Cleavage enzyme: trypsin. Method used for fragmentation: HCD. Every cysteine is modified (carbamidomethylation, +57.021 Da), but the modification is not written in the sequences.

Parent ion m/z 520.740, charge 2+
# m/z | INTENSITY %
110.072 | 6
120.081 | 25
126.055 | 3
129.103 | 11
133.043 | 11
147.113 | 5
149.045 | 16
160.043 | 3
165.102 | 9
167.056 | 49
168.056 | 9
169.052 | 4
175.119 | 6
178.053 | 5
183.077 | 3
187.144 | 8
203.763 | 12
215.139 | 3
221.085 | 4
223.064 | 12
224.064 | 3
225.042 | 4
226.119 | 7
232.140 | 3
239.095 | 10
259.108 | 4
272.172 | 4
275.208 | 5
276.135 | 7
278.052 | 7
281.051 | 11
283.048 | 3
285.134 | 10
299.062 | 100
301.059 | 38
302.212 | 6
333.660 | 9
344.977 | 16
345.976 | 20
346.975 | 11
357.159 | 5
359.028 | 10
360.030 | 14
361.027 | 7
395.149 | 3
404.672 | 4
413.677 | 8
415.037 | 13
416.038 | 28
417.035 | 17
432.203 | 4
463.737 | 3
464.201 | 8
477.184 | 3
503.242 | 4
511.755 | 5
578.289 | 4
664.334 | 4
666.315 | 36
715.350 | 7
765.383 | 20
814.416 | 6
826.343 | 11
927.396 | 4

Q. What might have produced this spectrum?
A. ITCPHCPR
P(correct): 90%
Next best: -

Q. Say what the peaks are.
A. Imm-H = 110.072 | Imm-C(cam) = 133.043 | y1 = 175.119 | a2 = 187.144 | b2 = 215.139 | y2 = 272.172 | y4^2+ = 285.134 | y5^2+ = 333.660 | b3-H2O = 357.159 | y6^2+ = 413.677 | y3 = 432.203 | y7^2+ = 464.201 | y5 = 666.315 | y6 = 826.343 | y7 = 927.396

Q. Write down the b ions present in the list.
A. b2.